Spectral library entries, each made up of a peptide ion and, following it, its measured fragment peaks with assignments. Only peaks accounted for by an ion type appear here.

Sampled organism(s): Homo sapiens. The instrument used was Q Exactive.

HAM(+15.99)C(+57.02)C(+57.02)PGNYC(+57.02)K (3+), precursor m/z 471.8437
110.071 526 Imm-H
129.102 839 y1-H2O
130.086 189 y1-NH3
133.043 901 Imm-C(cam)
136.075 217 Imm-Y
147.113 393 y1
178.573 206 b3 2+
209.104 318 b2
258.588 306 b4 2+
269.124 268 int PGN
289.133 77 y2-H2O
290.114 62 y2-NH3
292.140 59 b3-CH4SO
307.143 437 y2
335.136 89 int GNY
338.128 186 b3-H2O
356.138 423 b3
369.665 220 y6 2+
432.186 133 int PGNY
470.206 246 y3
488.174 125 a4
516.169 259 b4
592.218 72 int PGNYC(+57.02)
612.202 61 b5-CH4SO
641.269 342 y5
676.197 216 b5
721.297 84 y6-NH3
738.323 999 y6
Posterior probability: 99%

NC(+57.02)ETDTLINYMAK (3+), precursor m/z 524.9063
129.102 296 y1-H2O
130.086 141 y1-NH3
136.075 689 Imm-Y
147.112 350 y1
200.139 118 y2-H2O
201.123 121 y2-NH3
218.150 477 y2
275.080 419 b2
349.189 491 y3
391.125 97 int C(+57.02)ET
391.196 328 int INY
404.122 305 b3
409.153 278 int NYM
480.190 114 int NYMA
487.157 94 b4-H2O
488.146 96 b4-NH3
505.168 156 b4
512.252 320 y4
602.182 103 b5-H2O
609.267 167 y5-NH3
620.196 220 b5
626.295 999 y5
703.234 257 b6-H2O
704.229 155 b6-H2O 13C
721.243 241 b6
739.379 874 y6
Posterior probability: 99%

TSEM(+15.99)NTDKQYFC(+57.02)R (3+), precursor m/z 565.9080
120.081 142 Imm-F
136.075 474 Imm-Y
161.092 999 a2
171.076 271 b2-H2O
175.119 767 y1
189.087 663 b2
300.118 165 b3-H2O
335.148 248 y2
451.220 138 y6 2+
482.217 666 y3
508.734 154 y7 2+
616.276 236 y9 2+
645.281 927 y4
657.798 237 y10-CH4SO 2+
658.298 283 y10-CH4SO 2+ 13C
689.794 450 y10 2+
722.319 444 y11-CH4SO 2+
745.316 239 y11-H2O 2+
745.810 251 y11-NH3 2+
754.318 292 y11 2+
765.833 476 y12-CH4SO 2+
773.339 580 y5
789.325 150 y12-NH3 2+
797.833 430 y12 2+
798.334 490 y12 2+ 13C
901.434 266 y6
1016.457 213 y7
1231.552 132 y9
Posterior probability: 99%

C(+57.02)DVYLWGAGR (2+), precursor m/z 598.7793
86.097 708 Imm-L/I
133.043 236 a1
136.076 220 Imm-Y
159.091 67 Imm-W
175.119 174 y1
232.140 72 y2
235.144 39 int VY-CO
248.070 102 a2
258.054 45 b2-H2O
263.138 40 int VY
276.065 999 b2
303.178 56 y3
347.138 231 a3
360.198 441 y4
375.133 752 b3
510.202 48 a4
529.251 48 y5-NH3
538.193 82 b4
546.277 730 y5
659.361 565 y6
822.424 774 y7
921.493 260 y8
1036.520 66 y9
Posterior probability: 99%

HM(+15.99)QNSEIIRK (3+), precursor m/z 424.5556
102.055 522 Imm-E
110.072 795 Imm-H
112.087 53 Imm-R-NH3
129.102 331 y1-H2O
130.086 91 y1-NH3
147.113 171 y1
189.088 69 int SE-CO
199.072 129 int SE-H2O
217.083 103 int SE
221.104 175 b2-CH4SO
255.593 66 b4-NH3 2+
264.107 81 b4 2+
265.195 257 y4 2+
270.192 78 int IR
276.104 119 int M(+15.99)Q
285.103 247 b2
298.616 191 b5-H2O 2+
299.113 62 b5-NH3 2+
303.214 177 y2
307.621 194 b5 2+
320.710 132 y5-H2O 2+
363.633 59 b6-NH3 2+
373.234 58 y6 2+
383.279 60 int IIR
395.145 53 b3-H2O
403.223 251 prec-CH4SO 3+
413.160 91 b3
416.298 840 y3
418.552 55 prec-H2O 3+
418.881 112 prec-NH3 3+
463.203 140 b4-CH4SO
527.203 281 b4
529.382 999 y4
596.223 134 b5-H2O
614.234 171 b5
640.413 107 y5-H2O
658.424 322 y5
679.276 71 b6-CH4SO
726.253 69 b6-NH3
743.276 156 b6
745.458 144 y6
Posterior probability: 99%

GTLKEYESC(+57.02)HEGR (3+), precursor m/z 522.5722
110.071 530 Imm-H
131.082 269 a2
133.043 660 Imm-C(cam)
136.075 273 Imm-Y
159.076 266 b2
175.119 558 y1
232.140 575 y2
254.149 252 b3-H2O
329.641 206 y5 2+
361.182 666 y3
373.155 448 y6 2+
428.669 204 y7-H2O 2+
432.187 299 y10 3+
437.675 223 y7 2+
469.881 236 y11 3+
498.240 783 y4
516.567 834 prec-H2O 3+
519.208 413 y8 2+
529.297 163 b5
574.723 657 y9-H2O 2+
583.730 484 y9 2+
647.776 999 y10 2+
658.269 305 y5
704.318 175 y11 2+
704.823 185 y11 2+ 13C
745.300 605 y6
874.341 267 y7
1037.408 263 y8
1166.452 269 y9
Posterior probability: 99%